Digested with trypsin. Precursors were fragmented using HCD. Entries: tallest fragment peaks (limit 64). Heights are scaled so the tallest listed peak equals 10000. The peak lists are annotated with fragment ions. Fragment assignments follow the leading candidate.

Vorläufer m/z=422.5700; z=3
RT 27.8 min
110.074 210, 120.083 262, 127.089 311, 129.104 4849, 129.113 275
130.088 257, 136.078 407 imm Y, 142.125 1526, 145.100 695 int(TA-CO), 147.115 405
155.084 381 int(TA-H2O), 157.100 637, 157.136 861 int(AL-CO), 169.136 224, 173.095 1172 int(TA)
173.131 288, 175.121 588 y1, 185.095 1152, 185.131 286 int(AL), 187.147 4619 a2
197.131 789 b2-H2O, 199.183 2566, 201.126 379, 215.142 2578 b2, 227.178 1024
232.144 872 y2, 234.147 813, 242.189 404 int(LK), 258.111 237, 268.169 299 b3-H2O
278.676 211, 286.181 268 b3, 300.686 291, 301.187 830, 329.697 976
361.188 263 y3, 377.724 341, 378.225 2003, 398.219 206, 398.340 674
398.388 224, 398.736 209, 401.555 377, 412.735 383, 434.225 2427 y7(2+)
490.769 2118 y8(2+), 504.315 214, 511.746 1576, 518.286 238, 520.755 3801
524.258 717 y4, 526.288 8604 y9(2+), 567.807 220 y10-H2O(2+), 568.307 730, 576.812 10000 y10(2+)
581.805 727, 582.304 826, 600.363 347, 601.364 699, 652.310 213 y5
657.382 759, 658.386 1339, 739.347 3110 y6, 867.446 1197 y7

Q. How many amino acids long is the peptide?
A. 11 residues.

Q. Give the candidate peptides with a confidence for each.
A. ITALKSQYEGR
Reliability: 99%

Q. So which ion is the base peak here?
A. The identity of the m/z 576.812 peak is y10(2+): the last 10 residues (TALKSQYEGR), charge 2+.

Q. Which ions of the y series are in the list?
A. y1, y2, y3, y4, y5, y6, y7, y8, y9 and y10.

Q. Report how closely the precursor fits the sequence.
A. A theoretical m/z of 422.5665 puts the error at +8.4 ppm.

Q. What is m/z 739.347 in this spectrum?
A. The ion at m/z 739.347 is y6, corresponding to the last 6 residues (SQYEGR), charge 1+.